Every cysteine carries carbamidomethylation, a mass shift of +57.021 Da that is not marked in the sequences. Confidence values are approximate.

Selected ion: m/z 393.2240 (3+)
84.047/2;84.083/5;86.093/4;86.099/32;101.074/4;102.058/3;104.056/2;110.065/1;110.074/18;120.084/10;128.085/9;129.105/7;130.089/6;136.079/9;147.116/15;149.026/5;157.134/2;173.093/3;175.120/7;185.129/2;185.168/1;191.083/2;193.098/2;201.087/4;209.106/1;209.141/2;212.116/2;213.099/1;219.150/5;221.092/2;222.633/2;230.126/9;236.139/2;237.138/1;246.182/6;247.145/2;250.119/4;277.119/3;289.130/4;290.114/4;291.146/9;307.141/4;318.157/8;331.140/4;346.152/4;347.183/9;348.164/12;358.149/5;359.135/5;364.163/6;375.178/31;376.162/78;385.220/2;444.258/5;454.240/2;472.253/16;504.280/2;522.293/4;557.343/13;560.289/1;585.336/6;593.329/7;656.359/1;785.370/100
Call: LRDSLAEFVK [secure, 99%]
PTMs: none
Elemental formula: C53H88N14O16
Calculated monoisotopic mass: 1176.6503 Da
Precursor mass error: -0.1 ppm
Matched intensity: 14%
Bonds covered: 6 of 9
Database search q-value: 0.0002
From protein: Nucleoid-associated protein Lsr2 (lsr2, A0ABY3Z2Z2)
Organism: Streptomyces rimosus
Neutral mass: 1176.650 Da
Order taken from the database: L1-D3, E7-F8
Peak labels:
84.047/2 = ?;84.083/5 = ?;86.093/4 = ?;86.099/32 = ?;101.074/4 = ?;102.058/3 = ?;104.056/2 = ?;110.065/1 = ?;110.074/18 = ?;120.084/10 = ?;128.085/9 = ?;129.105/7 = ?;130.089/6 = ?;136.079/9 = ?;147.116/15 = y1;149.026/5 = ?;157.134/2 = ?;173.093/3 = ?;175.120/7 = ?;185.129/2 = ?;185.168/1 = ?;191.083/2 = ?;193.098/2 = ?;201.087/4 = ?;209.106/1 = ?;209.141/2 = ?;212.116/2 = ?;213.099/1 = ?;219.150/5 = ?;221.092/2 = ?;222.633/2 = ?;230.126/9 = ?;236.139/2 = ?;237.138/1 = ?;246.182/6 = y2;247.145/2 = ?;250.119/4 = ?;277.119/3 = ?;289.130/4 = ?;290.114/4 = ?;291.146/9 = ?;307.141/4 = ?;318.157/8 = ?;331.140/4 = ?;346.152/4 = ?;347.183/9 = ?;348.164/12 = ?;358.149/5 = ?;359.135/5 = ?;364.163/6 = ?;375.178/31 = ?;376.162/78 = ?;385.220/2 = b3;444.258/5 = a4;454.240/2 = b4-H2O;472.253/16 = b4;504.280/2 = y4-H2O;522.293/4 = y4;557.343/13 = a5;560.289/1 = ?;585.336/6 = b5;593.329/7 = y5;656.359/1 = ?;785.370/100 = ?

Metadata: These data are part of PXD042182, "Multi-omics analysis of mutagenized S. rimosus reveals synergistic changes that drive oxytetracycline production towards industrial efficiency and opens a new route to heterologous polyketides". Sample origin: Streptomyces rimosus subsp. rimosus. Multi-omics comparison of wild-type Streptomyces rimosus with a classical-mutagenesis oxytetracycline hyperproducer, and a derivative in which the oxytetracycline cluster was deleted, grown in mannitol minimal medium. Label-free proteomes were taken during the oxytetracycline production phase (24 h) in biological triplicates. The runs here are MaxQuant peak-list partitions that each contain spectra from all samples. Conditions of this sample: material: cells. The digest was prepared with trypsin. Data acquired on Q Exactive HF. These are deconvoluted peaks, so an ion of higher charge, the precursor included, can appear at its 1+ m/z.